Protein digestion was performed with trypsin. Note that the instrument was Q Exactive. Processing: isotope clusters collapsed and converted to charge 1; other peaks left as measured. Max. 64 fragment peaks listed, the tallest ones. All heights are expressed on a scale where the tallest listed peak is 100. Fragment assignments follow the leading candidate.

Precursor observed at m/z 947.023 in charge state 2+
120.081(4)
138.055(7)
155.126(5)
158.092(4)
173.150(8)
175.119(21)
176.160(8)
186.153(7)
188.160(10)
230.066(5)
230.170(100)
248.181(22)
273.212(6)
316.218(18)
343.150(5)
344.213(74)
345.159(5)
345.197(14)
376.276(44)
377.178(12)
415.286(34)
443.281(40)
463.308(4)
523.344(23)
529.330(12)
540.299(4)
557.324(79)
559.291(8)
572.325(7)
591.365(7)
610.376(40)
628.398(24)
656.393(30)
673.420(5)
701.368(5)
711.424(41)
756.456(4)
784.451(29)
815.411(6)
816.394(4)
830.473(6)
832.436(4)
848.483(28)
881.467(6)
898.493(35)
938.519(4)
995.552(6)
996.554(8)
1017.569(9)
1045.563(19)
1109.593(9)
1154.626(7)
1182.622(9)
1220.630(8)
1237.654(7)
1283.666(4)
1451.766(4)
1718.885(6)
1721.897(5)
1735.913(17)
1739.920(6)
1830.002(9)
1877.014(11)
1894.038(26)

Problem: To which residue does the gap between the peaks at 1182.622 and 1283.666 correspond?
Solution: That is a gap of 101.044, so it matches threonine (T) (residue mass 101.048).

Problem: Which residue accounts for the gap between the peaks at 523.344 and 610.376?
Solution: Delta = 87.032; match: serine (S) (residue mass 87.032).

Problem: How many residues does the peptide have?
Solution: 12 residues long.

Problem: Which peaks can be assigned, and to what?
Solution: {"F immonium": 120.081, "intact tag": 230.170, "a1": 316.218, "b1": 344.213, "y1": 376.276, "a2": 415.286, "b2": 443.281, "y2": 523.344, "a3": 529.330, "b3-17": 540.299, "b3": 557.324, "y3": 610.376, "a4": 628.398, "b4": 656.393, "y4": 711.424, "a5": 756.456, "b5": 784.451, "y5-18": 830.473, "y5": 848.483, "b6-17": 881.467, "b6": 898.493, "y6": 995.552, "y6 M+1": 996.554, "a7": 1017.569, "b7": 1045.563, "y7": 1109.593, "a8": 1154.626, "b8": 1182.622, "y8-17": 1220.630, "y8": 1237.654, "b9": 1283.666}

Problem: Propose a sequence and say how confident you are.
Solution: (tmt)-NVNVQNFHTSFK(tmt)
Conf.: 0.99

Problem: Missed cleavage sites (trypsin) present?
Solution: Missed cleavages: none.